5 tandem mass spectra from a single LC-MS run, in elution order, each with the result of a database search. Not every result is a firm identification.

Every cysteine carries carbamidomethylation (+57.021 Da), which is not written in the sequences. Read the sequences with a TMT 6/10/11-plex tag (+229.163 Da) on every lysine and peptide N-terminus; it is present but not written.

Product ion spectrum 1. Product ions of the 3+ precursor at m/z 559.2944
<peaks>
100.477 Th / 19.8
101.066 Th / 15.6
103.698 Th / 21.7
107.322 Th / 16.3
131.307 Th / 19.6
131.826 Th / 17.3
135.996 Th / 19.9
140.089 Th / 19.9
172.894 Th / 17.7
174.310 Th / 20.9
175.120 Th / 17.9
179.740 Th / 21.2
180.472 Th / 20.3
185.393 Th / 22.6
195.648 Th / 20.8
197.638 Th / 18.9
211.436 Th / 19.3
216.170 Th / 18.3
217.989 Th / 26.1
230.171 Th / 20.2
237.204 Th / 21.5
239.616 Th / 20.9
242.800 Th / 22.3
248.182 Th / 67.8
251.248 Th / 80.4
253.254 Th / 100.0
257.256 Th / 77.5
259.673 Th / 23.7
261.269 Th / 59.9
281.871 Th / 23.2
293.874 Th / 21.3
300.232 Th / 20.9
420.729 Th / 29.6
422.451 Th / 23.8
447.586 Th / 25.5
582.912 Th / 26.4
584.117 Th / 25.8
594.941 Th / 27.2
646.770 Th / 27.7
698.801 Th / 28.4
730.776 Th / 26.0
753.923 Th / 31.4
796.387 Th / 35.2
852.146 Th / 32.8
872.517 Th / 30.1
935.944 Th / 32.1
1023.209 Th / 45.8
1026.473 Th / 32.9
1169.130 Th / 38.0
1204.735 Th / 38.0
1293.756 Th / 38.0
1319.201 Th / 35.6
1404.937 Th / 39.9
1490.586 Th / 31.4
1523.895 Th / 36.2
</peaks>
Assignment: unknown
Precursor neutral mass: 1674.861 Da

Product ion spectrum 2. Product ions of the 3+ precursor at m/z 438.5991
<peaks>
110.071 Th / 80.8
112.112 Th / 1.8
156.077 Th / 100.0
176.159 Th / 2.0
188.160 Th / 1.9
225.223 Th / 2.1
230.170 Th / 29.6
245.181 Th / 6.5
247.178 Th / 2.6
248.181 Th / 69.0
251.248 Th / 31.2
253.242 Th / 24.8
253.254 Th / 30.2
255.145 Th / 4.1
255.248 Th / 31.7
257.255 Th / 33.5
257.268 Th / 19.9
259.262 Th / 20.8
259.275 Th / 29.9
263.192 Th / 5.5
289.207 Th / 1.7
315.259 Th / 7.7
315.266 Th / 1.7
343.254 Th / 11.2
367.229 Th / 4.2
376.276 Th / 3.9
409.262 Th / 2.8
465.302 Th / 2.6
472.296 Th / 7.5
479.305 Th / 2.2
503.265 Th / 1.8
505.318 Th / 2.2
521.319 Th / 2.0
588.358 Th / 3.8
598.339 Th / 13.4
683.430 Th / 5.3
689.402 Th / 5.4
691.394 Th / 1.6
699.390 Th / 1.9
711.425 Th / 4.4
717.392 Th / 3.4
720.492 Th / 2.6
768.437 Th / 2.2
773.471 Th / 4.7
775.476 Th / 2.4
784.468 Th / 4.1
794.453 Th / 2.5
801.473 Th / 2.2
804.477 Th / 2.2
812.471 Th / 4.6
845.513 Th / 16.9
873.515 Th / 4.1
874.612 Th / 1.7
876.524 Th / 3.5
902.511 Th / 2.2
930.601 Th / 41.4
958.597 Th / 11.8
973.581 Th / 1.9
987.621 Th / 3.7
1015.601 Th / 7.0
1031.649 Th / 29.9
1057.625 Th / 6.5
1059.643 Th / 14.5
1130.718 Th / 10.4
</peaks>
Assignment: no reliable match
Precursor neutral mass: 1312.775 Da

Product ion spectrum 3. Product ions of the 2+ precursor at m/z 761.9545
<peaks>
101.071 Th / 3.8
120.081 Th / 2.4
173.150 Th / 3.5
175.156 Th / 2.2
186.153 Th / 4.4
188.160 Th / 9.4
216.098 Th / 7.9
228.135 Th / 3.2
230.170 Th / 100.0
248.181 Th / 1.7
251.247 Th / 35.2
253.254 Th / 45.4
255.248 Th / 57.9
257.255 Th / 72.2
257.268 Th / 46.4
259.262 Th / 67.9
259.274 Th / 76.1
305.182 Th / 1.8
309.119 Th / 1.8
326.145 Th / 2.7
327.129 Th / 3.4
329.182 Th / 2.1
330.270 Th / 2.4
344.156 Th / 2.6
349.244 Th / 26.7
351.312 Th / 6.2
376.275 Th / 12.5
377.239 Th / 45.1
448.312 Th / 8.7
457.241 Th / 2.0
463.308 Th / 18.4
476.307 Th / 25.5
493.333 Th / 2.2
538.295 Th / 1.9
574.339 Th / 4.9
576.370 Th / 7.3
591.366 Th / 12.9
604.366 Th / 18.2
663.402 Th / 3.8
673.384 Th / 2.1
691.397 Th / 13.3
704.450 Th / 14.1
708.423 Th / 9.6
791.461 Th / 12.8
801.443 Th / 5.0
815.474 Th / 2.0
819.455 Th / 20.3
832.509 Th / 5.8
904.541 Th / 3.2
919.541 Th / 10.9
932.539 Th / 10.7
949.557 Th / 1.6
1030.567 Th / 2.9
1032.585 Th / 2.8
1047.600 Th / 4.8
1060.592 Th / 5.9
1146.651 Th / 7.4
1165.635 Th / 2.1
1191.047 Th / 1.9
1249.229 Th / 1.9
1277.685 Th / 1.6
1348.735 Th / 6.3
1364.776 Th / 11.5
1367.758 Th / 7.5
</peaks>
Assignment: FVQSQSQLK
P(correct): 70%
Other candidates: something unlisted, 30%
Precursor neutral mass: 1521.894 Da
Peak annotations: 230.17 (cleaved tag); 377.24 (b1); 349.24 (a1); 476.31 (b2); 819.46 (b5); 604.37 (b3); 704.45 (y4); 691.40 (b4); 791.46 (a5); 376.28 (y1); 919.54 (y6); 448.31 (a2); 576.37 (a3); 832.51 (y5); 801.44 (b5-H2O); 1047.60 (y7); 663.40 (a4); 101.07 (imm. Q); 1030.57 (y7-NH3); 326.15 (QSQ-H2O internal); 344.16 (QSQ internal); 120.08 (imm. F); 673.38 (b4-H2O); 329.18 (SQL internal); 457.24 (QSQL internal)

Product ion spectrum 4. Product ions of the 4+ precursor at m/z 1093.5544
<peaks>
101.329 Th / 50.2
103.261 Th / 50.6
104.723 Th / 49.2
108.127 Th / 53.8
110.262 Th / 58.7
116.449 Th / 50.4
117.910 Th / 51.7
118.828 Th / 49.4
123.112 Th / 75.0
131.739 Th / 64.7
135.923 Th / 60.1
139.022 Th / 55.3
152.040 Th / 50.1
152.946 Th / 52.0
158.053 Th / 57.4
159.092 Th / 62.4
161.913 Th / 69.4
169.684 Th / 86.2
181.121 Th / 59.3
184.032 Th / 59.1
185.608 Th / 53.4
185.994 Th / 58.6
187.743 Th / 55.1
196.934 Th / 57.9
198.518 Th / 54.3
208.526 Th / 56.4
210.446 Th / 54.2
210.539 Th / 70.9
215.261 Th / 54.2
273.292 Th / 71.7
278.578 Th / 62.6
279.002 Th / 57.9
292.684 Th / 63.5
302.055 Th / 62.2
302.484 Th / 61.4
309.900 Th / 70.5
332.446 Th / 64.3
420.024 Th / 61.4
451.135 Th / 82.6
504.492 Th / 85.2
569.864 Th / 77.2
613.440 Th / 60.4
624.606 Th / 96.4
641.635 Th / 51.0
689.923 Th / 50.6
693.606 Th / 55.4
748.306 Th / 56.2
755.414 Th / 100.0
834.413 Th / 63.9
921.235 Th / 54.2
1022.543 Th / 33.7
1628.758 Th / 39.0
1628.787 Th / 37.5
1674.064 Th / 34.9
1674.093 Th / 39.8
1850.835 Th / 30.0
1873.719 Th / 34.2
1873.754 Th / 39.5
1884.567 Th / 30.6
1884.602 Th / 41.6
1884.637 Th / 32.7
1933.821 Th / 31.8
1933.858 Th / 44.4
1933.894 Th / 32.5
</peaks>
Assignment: unknown
Precursor neutral mass: 4370.188 Da

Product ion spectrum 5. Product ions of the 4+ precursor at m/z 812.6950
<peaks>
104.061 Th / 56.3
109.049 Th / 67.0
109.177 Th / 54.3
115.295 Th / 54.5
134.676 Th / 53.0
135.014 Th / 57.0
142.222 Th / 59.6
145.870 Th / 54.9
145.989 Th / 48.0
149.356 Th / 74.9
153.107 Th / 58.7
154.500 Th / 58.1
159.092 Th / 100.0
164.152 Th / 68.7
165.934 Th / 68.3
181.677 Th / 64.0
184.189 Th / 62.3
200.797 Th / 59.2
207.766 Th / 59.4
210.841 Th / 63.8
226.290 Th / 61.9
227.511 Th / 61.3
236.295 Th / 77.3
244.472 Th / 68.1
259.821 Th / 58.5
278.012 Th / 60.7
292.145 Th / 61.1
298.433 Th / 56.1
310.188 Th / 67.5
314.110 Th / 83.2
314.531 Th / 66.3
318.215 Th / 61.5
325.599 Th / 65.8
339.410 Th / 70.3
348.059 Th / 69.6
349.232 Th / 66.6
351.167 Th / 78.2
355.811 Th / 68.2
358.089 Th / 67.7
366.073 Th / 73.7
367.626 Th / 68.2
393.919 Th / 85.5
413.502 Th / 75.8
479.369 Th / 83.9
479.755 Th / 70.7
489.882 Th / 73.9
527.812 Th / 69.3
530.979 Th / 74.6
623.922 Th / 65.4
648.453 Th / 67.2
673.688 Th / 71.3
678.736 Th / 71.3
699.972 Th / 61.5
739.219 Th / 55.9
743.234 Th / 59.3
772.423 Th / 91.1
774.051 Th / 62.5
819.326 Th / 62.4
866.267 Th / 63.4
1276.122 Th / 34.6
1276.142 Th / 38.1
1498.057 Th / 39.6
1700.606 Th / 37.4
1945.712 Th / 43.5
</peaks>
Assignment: no reliable match
Precursor neutral mass: 3246.751 Da

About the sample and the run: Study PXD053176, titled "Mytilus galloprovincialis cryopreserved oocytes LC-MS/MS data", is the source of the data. The sample derives from Mytilus galloprovincialis. The sample: material: oocytes; multiplexed conditions: seawater control, DMSO 1.5 M, ethylene glycol 1.5 M, each cryoprotectant with flash freezing or monitored slow freezing; fraction: 6. Digested with trypsin. Instrument of acquisition: LTQ Orbitrap Elite.